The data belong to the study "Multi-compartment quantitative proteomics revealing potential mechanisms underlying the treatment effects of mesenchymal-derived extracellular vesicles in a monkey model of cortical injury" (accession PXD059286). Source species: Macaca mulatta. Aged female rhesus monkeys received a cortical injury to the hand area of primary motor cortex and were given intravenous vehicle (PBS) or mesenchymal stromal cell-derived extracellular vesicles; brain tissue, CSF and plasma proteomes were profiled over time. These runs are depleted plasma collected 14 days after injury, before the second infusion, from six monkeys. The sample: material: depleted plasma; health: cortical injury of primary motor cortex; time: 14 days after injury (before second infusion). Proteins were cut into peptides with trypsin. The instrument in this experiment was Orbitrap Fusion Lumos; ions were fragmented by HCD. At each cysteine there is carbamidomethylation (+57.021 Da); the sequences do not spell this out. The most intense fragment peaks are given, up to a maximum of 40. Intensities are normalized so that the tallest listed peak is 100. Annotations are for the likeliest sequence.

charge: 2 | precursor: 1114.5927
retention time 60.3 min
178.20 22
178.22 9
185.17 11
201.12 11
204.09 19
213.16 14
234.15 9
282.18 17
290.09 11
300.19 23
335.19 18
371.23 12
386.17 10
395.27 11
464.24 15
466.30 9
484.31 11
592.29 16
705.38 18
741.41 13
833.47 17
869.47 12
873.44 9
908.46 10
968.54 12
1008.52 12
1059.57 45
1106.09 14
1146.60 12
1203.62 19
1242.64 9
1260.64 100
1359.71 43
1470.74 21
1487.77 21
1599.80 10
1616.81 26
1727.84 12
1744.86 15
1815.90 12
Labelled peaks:
1260.64	y12
1059.57	y9
1359.71	y13
1616.81	y15
300.19	b3
1470.74	y14-NH3
1487.77	y14
1203.62	y11
705.38	y6
335.19	y3
282.18	b3-H2O
833.47	y7
592.29	y5
464.24	y4
1744.86	y16
213.16	b2
741.41	b7
1008.52	y19^2
1815.90	y17
1727.84	y16-NH3
968.54	b9
1146.60	y10
371.23	int EKL
869.47	b8
395.27	b4-H2O
201.12	int LS
185.17	a2
484.31	b5
908.46	y17^2
1599.80	y15-NH3
386.17	int QEQ
234.15	y2
466.30	b5-H2O
1242.64	y12-H2O
Call: VLSLAQEQVGGSPEKLQETSK
Est. probability: 0.99
Theoretical neutral mass: 2227.1696 Da
Mass error: +0.6 ppm
Cleavages seen: 17 of 20
Neutral mass: 2227.171 Da
Order taken from the database: V1-L2, P13-E14, S20-K21